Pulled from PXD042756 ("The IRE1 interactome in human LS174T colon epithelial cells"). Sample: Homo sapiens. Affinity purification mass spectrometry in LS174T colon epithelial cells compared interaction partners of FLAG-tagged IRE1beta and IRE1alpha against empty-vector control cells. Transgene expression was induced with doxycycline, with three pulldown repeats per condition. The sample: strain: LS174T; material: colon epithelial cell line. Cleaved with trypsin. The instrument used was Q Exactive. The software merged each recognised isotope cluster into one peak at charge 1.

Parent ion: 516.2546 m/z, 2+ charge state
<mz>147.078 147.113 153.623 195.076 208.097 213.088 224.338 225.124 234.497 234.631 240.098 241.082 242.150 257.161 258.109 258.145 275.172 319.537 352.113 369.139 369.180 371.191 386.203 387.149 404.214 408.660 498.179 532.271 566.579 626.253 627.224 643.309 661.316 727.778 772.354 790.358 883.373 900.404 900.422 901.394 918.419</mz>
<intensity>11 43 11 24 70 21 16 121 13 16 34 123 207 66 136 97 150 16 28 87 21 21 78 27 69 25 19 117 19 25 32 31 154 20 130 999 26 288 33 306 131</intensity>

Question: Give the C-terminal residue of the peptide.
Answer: The residue is lysine (K).

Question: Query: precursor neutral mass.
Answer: 1030.495 Da = 2 × (m/z − 1.00728).

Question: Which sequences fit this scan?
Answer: LQEEQEQK - confident

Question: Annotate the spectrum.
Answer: {"147.113": "y1", "225.124": "b2-NH3", "240.098": "internal QE-H2O", "242.150": "b2", "257.161": "y2-H2O", "258.109": "internal QE", "258.145": "y2-NH3", "275.172": "y2", "369.139": "internal QEE-H2O", "371.191": "b3", "386.203": "y3-H2O", "387.149": "internal QEE", "404.214": "y3", "532.271": "y4", "643.309": "y5-H2O", "661.316": "y5", "772.354": "y6-H2O", "790.358": "y6", "900.404": "y7-H2O", "901.394": "y7-NH3", "918.419": "y7"}

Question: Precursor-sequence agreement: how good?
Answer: A theoretical m/z of 516.2538 puts the error at +1.5 ppm.